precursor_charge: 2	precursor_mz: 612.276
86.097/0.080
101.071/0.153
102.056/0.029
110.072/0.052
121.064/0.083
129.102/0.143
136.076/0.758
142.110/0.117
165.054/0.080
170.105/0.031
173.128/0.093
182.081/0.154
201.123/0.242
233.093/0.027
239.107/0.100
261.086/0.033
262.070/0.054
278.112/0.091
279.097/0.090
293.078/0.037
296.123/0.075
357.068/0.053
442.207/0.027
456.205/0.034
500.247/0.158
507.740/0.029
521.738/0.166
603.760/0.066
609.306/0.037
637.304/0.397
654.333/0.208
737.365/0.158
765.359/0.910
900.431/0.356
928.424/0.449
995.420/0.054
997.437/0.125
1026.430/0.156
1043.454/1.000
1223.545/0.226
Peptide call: DLDRHQYNY (99%)
Modifications: none | Molecular formula: C53H74N16O18 | Theoretical neutral mass: 1222.5367 Da | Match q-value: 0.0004 | From protein: Volume-regulated anion channel subunit LRRC8A (LRRC8A, Q8IWT6) | Position in protein: 100-108 | Taxon: Homo sapiens | Observed mass: 1222.537 Da | Residues whose order the peaks leave open: D1-R4
Annotated peaks: 86.10: imm. L/I, 101.07: imm. Q, 110.07: imm. H, 136.08: imm. Y, 182.08: y1, 201.12: a2, 278.11: y2-18, 279.10: y2-17, 296.12: y2, 456.21: b7-17(2+), 500.25: b4, 521.74: b8(2+), 603.76: precursor-17(2+), 609.31: a5, 637.30: b5, 737.37: a6, 765.36: b6, 900.43: a7, 928.42: b7, 1223.55: precursor

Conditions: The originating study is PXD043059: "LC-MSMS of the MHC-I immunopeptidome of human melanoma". The biological material was derived from Homo sapiens. Sample conditions: extract: MHC class I immunoprecipitated peptides. Digestion: none; peptides measured without protease treatment. Measured on orbitrap.